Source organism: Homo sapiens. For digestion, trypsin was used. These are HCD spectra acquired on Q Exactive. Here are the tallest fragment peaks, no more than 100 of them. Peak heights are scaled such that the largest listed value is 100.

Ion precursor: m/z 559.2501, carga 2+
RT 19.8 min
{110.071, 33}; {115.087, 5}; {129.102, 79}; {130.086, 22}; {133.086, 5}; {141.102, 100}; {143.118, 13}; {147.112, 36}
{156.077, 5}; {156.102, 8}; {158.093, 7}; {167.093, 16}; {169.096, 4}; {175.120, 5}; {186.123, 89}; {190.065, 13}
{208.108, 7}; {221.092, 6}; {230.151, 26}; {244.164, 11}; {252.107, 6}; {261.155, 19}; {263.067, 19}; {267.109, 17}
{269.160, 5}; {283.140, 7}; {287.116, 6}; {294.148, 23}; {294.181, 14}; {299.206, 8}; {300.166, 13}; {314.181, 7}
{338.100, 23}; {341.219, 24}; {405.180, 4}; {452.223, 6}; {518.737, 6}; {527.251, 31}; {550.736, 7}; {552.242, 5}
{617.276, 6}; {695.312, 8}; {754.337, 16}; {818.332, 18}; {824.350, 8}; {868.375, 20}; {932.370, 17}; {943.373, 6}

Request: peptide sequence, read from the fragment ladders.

From precursor m/z 559.2501 and charge 2+, the neutral mass comes to 1116.486 Da.

From the C-terminus, the y series, with water plus one proton (19.018) as its origin:
y1 147.112: +128.094 = K
y2 294.148: +147.036 = M(+15.99)
y? 818.332: +524.184 = an open gap
y? 932.370: +114.038 = N
Remainder from the last y ion to MH+: 185.12 = K with the terminal +57.02

b ions read from the N-terminal end; the starting point is a proton (1.007):
b1 186.123: +185.116 = K with the terminal +57.02
b2 300.166: +114.043 = N
b? 695.312: +395.146 = an open gap
b? 824.350: +129.038 = E
From the last b ion to the whole peptide (MH+, less water): 275.13 = maybe F + Q, or K + M(+15.99); order not shown

Sequence with mass gaps: (+57.02)-KN[395.146 Da]EM(+15.99)K.

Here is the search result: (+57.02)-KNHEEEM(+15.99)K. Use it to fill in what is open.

HEE accounts for the 395.146 gap (calc. 395.144).
Peptide mass: 1116.487 Da (calculated).

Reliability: 0.85
Peak labels:
110.071 immonium H
129.102 y1-H2O
130.086 y1-NH3
147.112 y1
186.123 b1
230.151 y2-CH4SO
283.140 b2-NH3
294.148 y2
300.166 b2
405.180 y3-H2O
527.251 parent-CH4SO(2+)
550.736 parent-NH3(2+)
617.276 y5-CH4SO
695.312 b5
754.337 y6-CH4SO
818.332 y6
824.350 b6
868.375 y7-CH4SO
932.370 y7